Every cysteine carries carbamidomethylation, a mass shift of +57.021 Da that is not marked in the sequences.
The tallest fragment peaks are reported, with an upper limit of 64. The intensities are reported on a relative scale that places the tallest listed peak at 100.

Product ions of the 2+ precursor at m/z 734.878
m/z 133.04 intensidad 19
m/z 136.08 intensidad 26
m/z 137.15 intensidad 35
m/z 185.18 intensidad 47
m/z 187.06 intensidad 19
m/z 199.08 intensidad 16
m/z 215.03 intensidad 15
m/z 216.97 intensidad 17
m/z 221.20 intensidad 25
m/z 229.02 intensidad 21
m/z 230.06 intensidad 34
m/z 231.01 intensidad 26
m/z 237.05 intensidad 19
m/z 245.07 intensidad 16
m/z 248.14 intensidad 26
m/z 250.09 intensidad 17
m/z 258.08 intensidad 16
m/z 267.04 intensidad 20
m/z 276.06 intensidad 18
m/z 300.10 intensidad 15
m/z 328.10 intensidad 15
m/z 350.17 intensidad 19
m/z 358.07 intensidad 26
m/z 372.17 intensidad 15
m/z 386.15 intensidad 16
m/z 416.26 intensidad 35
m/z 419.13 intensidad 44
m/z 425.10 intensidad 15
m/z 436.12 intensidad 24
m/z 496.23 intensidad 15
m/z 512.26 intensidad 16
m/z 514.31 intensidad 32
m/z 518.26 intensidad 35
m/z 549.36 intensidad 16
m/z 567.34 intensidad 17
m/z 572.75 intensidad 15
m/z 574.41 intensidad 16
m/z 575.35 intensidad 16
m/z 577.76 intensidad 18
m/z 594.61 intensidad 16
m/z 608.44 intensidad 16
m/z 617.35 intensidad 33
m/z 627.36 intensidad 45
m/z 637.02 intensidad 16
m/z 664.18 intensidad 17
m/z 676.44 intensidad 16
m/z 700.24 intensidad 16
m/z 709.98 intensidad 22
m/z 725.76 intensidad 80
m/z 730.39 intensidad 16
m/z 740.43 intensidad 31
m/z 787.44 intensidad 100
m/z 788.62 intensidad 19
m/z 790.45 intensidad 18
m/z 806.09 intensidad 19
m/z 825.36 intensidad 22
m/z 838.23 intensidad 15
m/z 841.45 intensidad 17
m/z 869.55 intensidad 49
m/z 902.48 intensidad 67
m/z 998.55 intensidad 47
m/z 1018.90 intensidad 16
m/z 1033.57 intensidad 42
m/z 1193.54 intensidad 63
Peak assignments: 725.76 [precursor-H2O++], 869.55 [y7], 185.18 [y1], 998.55 [y8], 627.36 [y5], 514.31 [y4], 740.43 [y6], 358.07 [b3], 229.02 [b2]
Candidate: LDELEELLTNNR[Label:13C(6)15N(4)] (firm, 99%)
Theoretical neutral mass: 1467.7445 Da; Share of listed intensity explained: 23%; Cleavages seen: 8 of 11; Protein match: NADH dehydrogenase [ubiquinone] iron-sulfur protein 2, mitochondrial (NDUFS2, O75306); Location: 255-266; Taxon: Homo sapiens; Precursor neutral mass: 1467.741 Da; Residues the ladder does not order: L1-D2, T9-N11

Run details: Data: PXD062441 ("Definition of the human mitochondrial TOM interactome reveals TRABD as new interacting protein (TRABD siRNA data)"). The specimen is from Homo sapiens. The sample: strain: HEK293 Flp-In T-REx; material: whole cell lysate; medium: SILAC DMEM high glucose with 10% dialyzed FBS; time: 72 h after siRNA transfection; silac mix: TRABD siRNA versus non-targeting siRNA. The peptides result from digestion with trypsin. MS instrument: Orbitrap Ascend | fragmentation: HCD. The fragment scans are low resolution (about ±0.5 m/z).